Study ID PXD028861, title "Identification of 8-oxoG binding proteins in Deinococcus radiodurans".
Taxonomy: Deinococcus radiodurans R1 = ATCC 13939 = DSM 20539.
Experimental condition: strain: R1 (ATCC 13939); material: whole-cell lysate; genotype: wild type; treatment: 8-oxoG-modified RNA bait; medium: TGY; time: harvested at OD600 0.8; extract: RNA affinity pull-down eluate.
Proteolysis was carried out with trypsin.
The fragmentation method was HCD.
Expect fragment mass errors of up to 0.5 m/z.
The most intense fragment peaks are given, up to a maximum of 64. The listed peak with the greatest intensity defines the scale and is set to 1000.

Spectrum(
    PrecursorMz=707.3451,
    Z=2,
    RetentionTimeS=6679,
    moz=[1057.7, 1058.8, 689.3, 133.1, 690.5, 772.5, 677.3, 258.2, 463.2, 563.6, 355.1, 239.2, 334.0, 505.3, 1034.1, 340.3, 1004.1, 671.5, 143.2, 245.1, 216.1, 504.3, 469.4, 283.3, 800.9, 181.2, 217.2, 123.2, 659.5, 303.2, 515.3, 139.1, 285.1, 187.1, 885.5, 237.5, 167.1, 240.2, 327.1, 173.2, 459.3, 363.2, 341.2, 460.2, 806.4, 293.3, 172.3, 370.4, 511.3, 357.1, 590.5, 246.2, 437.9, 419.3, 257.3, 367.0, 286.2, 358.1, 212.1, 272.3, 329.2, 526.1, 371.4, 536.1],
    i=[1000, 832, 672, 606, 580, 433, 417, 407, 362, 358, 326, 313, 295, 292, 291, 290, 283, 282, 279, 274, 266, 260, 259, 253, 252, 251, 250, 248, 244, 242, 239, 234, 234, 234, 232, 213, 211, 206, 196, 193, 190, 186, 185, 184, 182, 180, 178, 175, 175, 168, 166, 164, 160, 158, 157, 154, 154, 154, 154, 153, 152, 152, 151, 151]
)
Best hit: EGAVGDIATMFFR (90%)
Mods: none
Chemical formula: C63H96N16O19S
Calculated mass: 1412.6758 Da
Error: -0.1 ppm
Explained intensity: 23%
Source protein: Transcriptional regulator (DR_1935, Q9RT33)
Order not fixed by the main ion series: E1-G2, G5-D6, A8-M10, F11-R13
Ion assignments:
y(9)	1057.7
y(9) isotope	1058.8
y(6)	772.5
b(3)	258.2
y(3)	469.4
b(2)	187.1
y(7)	885.5
b(6)-H2O	511.3
b(4)	357.1
a(4)	329.2